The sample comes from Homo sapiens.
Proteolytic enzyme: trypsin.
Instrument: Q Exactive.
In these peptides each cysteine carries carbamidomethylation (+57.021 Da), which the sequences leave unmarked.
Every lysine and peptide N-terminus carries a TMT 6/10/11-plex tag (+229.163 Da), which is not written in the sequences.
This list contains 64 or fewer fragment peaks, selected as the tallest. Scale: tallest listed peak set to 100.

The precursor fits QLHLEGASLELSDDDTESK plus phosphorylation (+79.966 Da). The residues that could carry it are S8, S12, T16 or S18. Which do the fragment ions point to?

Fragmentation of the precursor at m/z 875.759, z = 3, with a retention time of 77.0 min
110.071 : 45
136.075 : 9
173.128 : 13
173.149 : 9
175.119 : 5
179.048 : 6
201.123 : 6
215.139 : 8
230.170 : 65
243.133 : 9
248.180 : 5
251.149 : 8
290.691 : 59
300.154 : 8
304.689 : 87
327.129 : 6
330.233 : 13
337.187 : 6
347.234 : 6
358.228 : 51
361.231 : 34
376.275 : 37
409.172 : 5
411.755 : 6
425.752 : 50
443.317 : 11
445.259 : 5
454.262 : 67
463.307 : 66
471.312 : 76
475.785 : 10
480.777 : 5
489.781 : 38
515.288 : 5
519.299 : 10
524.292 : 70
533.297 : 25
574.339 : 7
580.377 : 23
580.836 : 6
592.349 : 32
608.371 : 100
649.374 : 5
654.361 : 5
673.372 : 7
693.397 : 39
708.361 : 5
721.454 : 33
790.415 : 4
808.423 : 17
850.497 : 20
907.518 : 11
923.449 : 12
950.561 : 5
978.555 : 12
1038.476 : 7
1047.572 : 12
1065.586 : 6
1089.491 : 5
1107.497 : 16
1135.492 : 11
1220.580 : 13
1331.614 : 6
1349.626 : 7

So it is S12: QLHLEGASLELS[Phospho]DDDTESK. A fit to b8++ at 533.297, b10++ at 654.361 and b8 at 1065.586 is obtained with S12 and not with S8. Ion(s) y4 at 693.397, y5 at 808.423 and y6 at 923.449: match for S12, no match for T16. Looking at y2 at 463.307, y3 at 592.349 and y4 at 693.397, the match is with S12, not with S18.

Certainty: confident, 99%
Ions assigned: immonium H (110.071), int(SL-CO) (173.128), int(SL) (201.123), int(LE-CO) (215.139), tag ion (230.170), int(LE) (243.133), int(LH) (251.149), int(LEG) (300.154), b3++ (304.689), a1 (330.233), b1 (358.228), b4++ (361.231), y1 (376.275), b5++ (425.752), a2 (443.317), b6-H2O++ (445.259), b6++ (454.262), y2 (463.307), b2 (471.312), b7-H2O++ (480.777), b7++ (489.781), b8-H2O++ (524.292), b8++ (533.297), y3-H2O (574.339), a3 (580.377), b9-H2O++ (580.836), y3 (592.349), b3 (608.371), b10++ (654.361), y4 (693.397), b4 (721.454), y5-H2O (790.415), y5 (808.423), b5 (850.497), b6 (907.518), y6 (923.449), a7 (950.561), b7 (978.555), y7 (1038.476), b8-H2O (1047.572), b8 (1065.586), y8-H3PO4 (1107.497), y9-H3PO4 (1220.580), y10-H3PO4 (1349.626)